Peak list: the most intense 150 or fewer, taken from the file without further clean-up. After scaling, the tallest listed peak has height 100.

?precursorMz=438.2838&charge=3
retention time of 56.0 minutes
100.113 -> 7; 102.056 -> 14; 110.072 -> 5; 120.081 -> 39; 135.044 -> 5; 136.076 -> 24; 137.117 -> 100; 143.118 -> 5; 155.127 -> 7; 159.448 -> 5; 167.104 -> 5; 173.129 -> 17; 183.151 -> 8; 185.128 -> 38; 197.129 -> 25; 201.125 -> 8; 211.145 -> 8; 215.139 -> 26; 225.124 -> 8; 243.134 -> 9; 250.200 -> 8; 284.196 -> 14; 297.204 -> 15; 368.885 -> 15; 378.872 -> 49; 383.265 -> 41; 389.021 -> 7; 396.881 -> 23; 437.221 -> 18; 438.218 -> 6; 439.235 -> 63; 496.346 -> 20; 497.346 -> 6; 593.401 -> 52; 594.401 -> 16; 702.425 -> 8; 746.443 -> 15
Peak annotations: 185.13 (y1), 284.20 (y2), 383.27 (y3), 496.35 (y4), 593.40 (y5), 297.20 (y5 2+), 243.13 (b2), 225.12 (b2-H2O), 702.43 (b6-H2O), 102.06 (a1), 215.14 (a2), 497.35 (y4 13C), 594.40 (y5 13C)
ID: ELELK(+8)VPLVVR(+10), probability 99%
Explained intensity: 36% | Cleavages seen: 6 of 10 | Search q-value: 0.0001 | Residues whose order the peaks leave open: E1-L2, E3-V6

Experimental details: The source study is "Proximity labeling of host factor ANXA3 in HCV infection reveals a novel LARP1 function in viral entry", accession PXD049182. Sample conditions: organism: Homo sapiens; hepatitis C virus; strain: Huh7.5; material: cell lysate streptavidin pull-down; extract: biotinylated proteins, streptavidin enrichment, in-gel trypsin digest. Protein cleavage by trypsin. The mass spectrometer used was Q Exactive, with HCD as the fragmentation method.